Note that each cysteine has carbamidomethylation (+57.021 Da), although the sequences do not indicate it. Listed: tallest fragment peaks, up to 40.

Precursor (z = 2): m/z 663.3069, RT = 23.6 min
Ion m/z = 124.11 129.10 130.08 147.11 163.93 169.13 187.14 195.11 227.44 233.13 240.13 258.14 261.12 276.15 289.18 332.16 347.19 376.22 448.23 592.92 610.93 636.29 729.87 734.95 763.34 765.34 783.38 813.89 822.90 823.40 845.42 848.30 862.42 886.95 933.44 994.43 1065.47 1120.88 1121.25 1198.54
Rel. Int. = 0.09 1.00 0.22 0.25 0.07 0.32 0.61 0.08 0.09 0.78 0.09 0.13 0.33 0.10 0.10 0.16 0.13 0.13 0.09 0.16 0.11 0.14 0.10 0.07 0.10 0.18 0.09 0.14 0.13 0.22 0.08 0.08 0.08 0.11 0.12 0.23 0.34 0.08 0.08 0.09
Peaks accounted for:
mz,ion
147.11,y1
289.18,y3
376.22,y4
636.29,y6
765.34,y7
994.43,y9
1065.47,y10
261.12,b2
332.16,b3
129.10,y1-H2O
130.08,y1-NH3
233.13,a2
Putative peptide: M[Oxidation]IATQEEMSAAK, probability 99%
Modifications: oxidation on M1; Molecular formula: C53H92N14O21S2; Matched intensity: 51%; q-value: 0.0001; Species: Arabidopsis thaliana; Neutral mass: 1324.599 Da; Stretches of unproven order: M1-I2, T4-Q5, E7-M8

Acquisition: Taxon: Arabidopsis thaliana. The sample was digested using trypsin. Setup: Orbitrap Exploris 480, HCD.